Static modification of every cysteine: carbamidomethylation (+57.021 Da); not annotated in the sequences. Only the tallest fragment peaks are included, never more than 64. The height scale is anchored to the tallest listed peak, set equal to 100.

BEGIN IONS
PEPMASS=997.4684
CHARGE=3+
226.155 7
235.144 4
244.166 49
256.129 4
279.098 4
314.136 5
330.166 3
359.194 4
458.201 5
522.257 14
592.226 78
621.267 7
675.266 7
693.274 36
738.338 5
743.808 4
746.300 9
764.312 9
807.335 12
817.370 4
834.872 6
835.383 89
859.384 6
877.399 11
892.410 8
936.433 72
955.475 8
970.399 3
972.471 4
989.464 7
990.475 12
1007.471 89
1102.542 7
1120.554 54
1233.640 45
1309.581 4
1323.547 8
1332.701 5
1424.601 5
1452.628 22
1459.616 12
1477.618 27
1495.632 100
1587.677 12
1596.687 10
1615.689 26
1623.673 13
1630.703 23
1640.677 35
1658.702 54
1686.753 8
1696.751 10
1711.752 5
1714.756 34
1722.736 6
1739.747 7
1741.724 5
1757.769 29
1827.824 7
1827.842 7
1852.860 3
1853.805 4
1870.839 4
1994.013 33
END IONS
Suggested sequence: ATTDK[+43.0058]EDAYRDADYVIIATPTDYDPK
ID confidence: 40%
Neutral mass: 2989.383 Da
Explained peaks: y2-H2O 226.155, y2 244.166, b3-H2O 256.129, internal-DY 279.098, internal-PTD 314.136, y3 359.194, internal-RDAD 458.201, y4 522.257, internal-PTDYD 592.226, y6 738.338, y7-H2O 817.370, y7 835.383, y8 936.433, y9-H2O 989.464, y9 1007.471, y10-H2O 1102.542, y10 1120.554, y11 1233.640, b11 1309.581, y12 1332.701, b13-H2O 1477.618, b13 1495.632, a14 1630.703, b14-H2O 1640.677, b14 1658.702, b15-H2O 1739.747, b15 1757.769, b16 1870.839

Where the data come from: Organism(s): Enterobacter cloacae. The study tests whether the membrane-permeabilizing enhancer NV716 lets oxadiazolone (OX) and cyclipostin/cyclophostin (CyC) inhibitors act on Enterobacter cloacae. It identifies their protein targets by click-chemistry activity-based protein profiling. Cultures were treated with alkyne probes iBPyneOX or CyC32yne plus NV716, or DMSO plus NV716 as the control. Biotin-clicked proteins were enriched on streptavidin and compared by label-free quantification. Conditions of this sample: strain: ATCC 23355; material: cell lysate; extract: streptavidin enrichment of click-labelled proteins. Enzyme used for proteolysis: trypsin. MS used: Q Exactive Plus. Peaks come from MaxQuant's processed lists, in which most multiply charged fragments are given as 1+.